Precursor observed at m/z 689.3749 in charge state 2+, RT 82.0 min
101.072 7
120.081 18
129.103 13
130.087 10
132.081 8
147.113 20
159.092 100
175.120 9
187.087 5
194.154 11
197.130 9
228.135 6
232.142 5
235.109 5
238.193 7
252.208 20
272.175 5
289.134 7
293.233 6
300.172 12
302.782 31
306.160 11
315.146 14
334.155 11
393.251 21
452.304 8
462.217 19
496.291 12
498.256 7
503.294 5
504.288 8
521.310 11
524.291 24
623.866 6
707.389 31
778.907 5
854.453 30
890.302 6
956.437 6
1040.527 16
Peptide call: [-17.0265]-QIIWFWQFVK
How sure: 0.99
Molecular formula: C73H96N14O13
Calculated mass: 1376.7281 Da
Intensity explained: 71%
Residues the ladder does not order: Q1-I3, F8-V9
Fragment annotation: 101.072 is immonium Q, 120.081 is immonium F, 129.103 is y1-H2O+, 130.087 is y1-NH3+, 147.113 is y1+, 159.092 is immonium W, 197.130 is a2+, 272.175 is int IW-CO, 300.172 is int IW, 306.160 is int WF-CO, 315.146 is int WQ, 334.155 is int WF, 393.251 is y3+, 462.217 is int FWQ, 496.291 is a4+, 504.288 is y4-NH3+, 521.310 is y4+, 524.291 is b4+, 707.389 is y5+, 854.453 is y6+, 1040.527 is y7+

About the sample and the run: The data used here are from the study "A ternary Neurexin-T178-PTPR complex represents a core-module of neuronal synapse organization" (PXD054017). Species in the dataset: Mus musculus and Rattus norvegicus. Protein digestion was performed with trypsin. Frag. method: HCD.